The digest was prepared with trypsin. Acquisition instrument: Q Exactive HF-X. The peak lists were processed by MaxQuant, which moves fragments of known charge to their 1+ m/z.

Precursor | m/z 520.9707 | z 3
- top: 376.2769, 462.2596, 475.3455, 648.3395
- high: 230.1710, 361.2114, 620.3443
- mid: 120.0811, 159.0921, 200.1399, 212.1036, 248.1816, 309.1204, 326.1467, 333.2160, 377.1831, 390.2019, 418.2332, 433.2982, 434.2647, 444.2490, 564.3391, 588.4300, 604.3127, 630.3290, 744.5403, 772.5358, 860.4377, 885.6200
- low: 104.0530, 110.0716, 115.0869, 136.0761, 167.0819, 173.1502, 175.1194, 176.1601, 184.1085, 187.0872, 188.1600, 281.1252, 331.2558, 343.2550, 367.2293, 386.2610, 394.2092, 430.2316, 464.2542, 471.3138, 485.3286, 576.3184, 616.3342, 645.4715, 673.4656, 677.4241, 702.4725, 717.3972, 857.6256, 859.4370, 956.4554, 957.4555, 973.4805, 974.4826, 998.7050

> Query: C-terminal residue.
Residue: lysine (K).

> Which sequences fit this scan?
(tmt)-MTWPNNIVK(tmt) 0.99

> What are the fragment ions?
M immonium 104.05
W immonium 159.09
internal PN-CO 184.11
internal PN 212.10
intact tag 230.17
internal PNN 326.15
a1 333.22
b1 361.21
y1 376.28
a2 434.26
b2-H2O 444.25
b2 462.26
y2 475.35
y3 588.43
a3 620.34
b3-H2O 630.33
b3 648.34
y4 702.47
b5 859.44
b6-NH3 956.46
b6 973.48

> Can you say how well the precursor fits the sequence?
From the calculated m/z, 520.9706, an error of +0.2 ppm follows.

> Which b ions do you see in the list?
b1, b2, b3, b5 and b6.

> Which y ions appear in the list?
y1, y2, y3 and y4.